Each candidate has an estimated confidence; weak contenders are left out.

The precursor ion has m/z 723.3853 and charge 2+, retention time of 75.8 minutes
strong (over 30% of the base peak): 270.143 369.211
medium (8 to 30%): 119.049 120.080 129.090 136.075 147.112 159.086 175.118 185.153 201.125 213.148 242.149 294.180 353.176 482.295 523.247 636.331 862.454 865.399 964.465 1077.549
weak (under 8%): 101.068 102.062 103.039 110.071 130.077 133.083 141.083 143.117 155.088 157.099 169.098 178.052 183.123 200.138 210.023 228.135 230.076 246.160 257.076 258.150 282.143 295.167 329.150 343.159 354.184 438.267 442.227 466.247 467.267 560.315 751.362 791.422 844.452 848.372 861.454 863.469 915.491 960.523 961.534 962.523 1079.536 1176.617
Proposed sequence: (fo)-GALVIVNDLGGDFK, probability 90%
Modified residues: formylation on the N-terminus | Precursor error: -0.1 ppm | Explained intensity: 57% | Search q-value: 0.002 | Organism: Mus musculus | Measured neutral mass: 1444.756 Da | Order not fixed by the main ion series: G1-L3, G10-D12
Marked peaks: 270.143 b3 | 369.211 b4 | 242.149 a3 | 1077.549 y10 | 964.465 y9 | 120.080 immonium F | 865.399 y8 | 636.331 y6 | 294.180 y2 | 523.247 y5 | 147.112 y1 | 482.295 b5 | 343.159 internal NDL | 228.135 internal LGG | 751.362 y7 | 1176.617 y11 | 230.076 internal ND | 442.227 internal IVND | 848.372 y8-NH3 | 962.523 b10-H2O

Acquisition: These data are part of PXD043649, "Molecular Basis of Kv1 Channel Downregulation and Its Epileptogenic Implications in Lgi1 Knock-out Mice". Species sampled: Mus musculus. Recorded for this sample: extract: anti-Kv1.2 immunoprecipitate (CHAPS-solubilised). Proteolytic enzyme: trypsin. What were the spectra measured on? Q Exactive.